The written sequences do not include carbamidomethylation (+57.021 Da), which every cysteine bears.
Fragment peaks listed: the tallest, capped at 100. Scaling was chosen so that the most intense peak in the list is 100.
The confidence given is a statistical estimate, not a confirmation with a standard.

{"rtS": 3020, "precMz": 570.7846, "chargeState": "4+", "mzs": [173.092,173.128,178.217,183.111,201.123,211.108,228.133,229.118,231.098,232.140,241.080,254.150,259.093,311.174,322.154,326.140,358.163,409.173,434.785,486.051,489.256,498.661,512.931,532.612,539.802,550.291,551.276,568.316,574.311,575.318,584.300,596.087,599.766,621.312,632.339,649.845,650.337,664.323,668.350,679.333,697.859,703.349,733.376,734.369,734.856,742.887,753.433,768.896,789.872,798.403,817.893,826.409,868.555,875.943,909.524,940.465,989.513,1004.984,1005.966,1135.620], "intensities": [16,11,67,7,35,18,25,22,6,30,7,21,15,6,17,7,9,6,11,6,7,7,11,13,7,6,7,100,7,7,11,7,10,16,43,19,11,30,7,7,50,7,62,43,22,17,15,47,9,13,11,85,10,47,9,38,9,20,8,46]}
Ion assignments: 232.140 is y2 +GR, 539.802 is y8^2+, 575.318 is y9^2+ +A, 632.339 is y10^2+ +N, 697.859 is y11^2+ +M, 733.376 is y12^2+ +A, 489.256 is y12^3+, 768.896 is y13^2+ +A, 512.931 is y13^3+, 826.409 is y14^2+ +D, 551.276 is y14^3+, 875.943 is y15^2+ +V, 584.300 is y15^3+, 940.465 is y16^2+ +E, 1004.984 is y17^2+ +E, 703.349 is y18^3+ +V, 173.092 is b2 +AT, 817.893 is y14-NH3^2+, 254.150 is b3-H2O, 173.128 is internal-TV-CO, 201.123 is internal-TV, 211.108 is internal-VE-H2O, 229.118 is internal-VE, 231.098 is internal-EE-CO, 241.080 is internal-EE-H2O, 259.093 is internal-EE, 358.163 is internal-VEE
Putative IDs:
  ATVEEVDAAMNARPHK(+114.04)VDGR | confident
PTMs: a diglycine remnant of ubiquitin on K16
Formula: C93H154N32O33S
Calculated mass: 2279.1077 Da
Mass error: +0.7 ppm
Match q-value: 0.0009
Observed mass: 2279.109 Da

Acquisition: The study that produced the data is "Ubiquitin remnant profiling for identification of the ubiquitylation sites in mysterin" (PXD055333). The sample was prepared from Homo sapiens. Sample details: strain: HEK293T; material: cells; genotype: mysterin RING finger mutant (H4014N) overexpression; extract: K-ε-GG ubiquitin remnant peptide enrichment. Proteins were proteolysed with trypsin. Mass spectrometer: Orbitrap Fusion Lumos. Fragmentation method: HCD.